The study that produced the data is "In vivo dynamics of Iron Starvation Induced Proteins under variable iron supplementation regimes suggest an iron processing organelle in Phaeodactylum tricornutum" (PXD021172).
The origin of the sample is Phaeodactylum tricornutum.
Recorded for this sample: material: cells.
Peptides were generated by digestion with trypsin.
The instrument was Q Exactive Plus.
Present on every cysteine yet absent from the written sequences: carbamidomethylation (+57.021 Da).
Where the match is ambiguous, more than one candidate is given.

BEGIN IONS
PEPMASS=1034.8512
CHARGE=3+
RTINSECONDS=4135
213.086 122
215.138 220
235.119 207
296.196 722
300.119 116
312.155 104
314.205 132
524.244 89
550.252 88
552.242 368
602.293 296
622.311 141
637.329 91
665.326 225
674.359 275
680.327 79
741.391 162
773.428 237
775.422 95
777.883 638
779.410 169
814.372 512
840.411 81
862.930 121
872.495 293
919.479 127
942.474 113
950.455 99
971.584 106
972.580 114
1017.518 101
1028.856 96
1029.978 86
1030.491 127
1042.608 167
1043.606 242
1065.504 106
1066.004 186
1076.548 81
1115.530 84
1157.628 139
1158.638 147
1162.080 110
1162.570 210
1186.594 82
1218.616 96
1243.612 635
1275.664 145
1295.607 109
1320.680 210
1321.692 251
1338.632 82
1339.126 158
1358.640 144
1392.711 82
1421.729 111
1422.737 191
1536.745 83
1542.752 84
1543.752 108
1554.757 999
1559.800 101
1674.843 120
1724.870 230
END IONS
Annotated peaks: 602.293 [y(4)] | 814.372 [y(6) +PD] | 942.474 [y(7) +K] | 1186.594 [y(9) +PF] | 1243.612 [y(10) +G] | 622.311 [y(10) 2+] | 1358.640 [y(11) +N(deam)] | 1554.757 [y(13) +PV] | 777.883 [y(13) 2+] | 1724.870 [y(15) +GI] | 862.930 [y(15) 2+] | 919.479 [y(16) 2+ +I] | 1338.632 [y(23) 2+] | 215.138 [b(2) +LT] | 314.205 [b(3) +V] | 1536.745 [y(13)-H2O] | 296.196 [b(3)-H2O] | 1028.856 [p-H2O 3+] | 213.086 [internal PD] | 312.155 [internal PVN(deam)] | 1339.126 [y(23) 2+ isotope]
Possible sequences: {"LTVLSDEQSEYIGIPVN(deam)GPFKPDTYRY": "90%"}
PTMs: deamidation on N17
Mass error: +2.7 ppm
Cleavages seen: 12 of 26
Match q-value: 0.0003